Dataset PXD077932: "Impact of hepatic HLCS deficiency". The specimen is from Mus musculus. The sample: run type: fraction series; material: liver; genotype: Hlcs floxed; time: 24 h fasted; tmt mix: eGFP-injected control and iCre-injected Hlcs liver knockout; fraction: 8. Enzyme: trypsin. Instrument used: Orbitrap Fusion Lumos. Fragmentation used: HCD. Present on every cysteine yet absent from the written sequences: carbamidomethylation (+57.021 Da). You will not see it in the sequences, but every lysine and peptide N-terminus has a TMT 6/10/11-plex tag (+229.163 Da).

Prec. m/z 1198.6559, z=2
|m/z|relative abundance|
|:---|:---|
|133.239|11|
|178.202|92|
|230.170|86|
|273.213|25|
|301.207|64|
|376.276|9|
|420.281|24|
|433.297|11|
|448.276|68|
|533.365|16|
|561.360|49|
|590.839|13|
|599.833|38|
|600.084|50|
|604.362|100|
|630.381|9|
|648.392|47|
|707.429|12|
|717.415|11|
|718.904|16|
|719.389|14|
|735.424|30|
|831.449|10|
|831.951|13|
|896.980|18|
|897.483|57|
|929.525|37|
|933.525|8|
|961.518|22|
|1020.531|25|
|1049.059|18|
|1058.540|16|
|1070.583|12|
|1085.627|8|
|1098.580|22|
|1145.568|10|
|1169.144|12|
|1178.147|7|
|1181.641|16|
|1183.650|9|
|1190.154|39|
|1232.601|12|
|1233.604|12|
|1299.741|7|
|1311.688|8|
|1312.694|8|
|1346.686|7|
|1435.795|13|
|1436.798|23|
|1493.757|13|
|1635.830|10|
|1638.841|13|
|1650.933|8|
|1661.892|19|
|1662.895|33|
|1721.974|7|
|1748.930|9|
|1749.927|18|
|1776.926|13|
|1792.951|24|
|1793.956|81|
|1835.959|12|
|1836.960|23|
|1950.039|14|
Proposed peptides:
#1 AFLSSPEHVNRPIN(deam)GNGK | almost certain
Elemental formula: C100[13C]8H172N28[15N]2O31
Calculated mass: 2395.3014 Da
Matched intensity: 60%
Cleavages seen: 13 of 17
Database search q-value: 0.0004
Precursor neutral mass: 2395.297 Da
Assigned peaks:
230.170: cleaved tag
273.213: a1
301.207: b1
376.276: y1
420.281: a2
433.297: y2
448.276: b2
533.365: a3
561.360: b3
604.362: y4
630.381: b4-H2O
648.392: b4
707.429: a5
717.415: b5-H2O
719.389: y5
735.424: b5
831.449: y13 2+
831.951: y13 2+ isotope
896.980: b14 2+
929.525: y7
933.525: a7
961.518: b7
1070.583: a8
1085.627: y8
1098.580: b8
1190.154: parent-NH3 2+
1311.688: b10
1312.694: b10 isotope
1435.795: y11
1661.892: y13
1662.895: y13 isotope
1748.930: y14
1749.927: y14 isotope
1792.951: b14
1835.959: y15
1836.960: y15 isotope